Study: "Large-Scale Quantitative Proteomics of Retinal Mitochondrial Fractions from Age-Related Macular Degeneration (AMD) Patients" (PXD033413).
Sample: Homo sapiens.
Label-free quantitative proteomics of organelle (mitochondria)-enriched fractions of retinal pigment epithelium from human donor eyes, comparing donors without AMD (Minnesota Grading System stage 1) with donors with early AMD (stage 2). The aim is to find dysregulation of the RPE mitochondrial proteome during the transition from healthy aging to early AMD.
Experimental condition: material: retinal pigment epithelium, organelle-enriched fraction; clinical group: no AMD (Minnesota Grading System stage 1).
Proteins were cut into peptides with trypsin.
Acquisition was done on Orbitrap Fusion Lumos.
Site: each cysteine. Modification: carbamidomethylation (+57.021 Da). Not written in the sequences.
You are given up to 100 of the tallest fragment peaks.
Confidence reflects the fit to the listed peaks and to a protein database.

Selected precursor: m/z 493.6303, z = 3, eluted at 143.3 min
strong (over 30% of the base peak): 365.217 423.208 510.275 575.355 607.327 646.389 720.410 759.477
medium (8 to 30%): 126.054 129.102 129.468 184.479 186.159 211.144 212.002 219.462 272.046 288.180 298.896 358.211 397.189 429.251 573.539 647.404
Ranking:
- IPPPMAIIAPLFAK	0.90
Modifications: none | Bond coverage: 6 of 13 | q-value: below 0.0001 | Protein match: Visual pigment-like receptor peropsin (RRH, O14718) | Protein positions: 271-284 | Observed mass: 1477.869 Da
What each peak is: y1-H2O 129.10, b2 211.14, y5++ 288.18, int(PLF) 358.21, y3 365.22, int(PPMA) 397.19, int(PPPM) 423.21, int(MAII) 429.25, int(PPMAI) 510.28, y5 575.36, b6 607.33, y6 646.39, b7 720.41, y7 759.48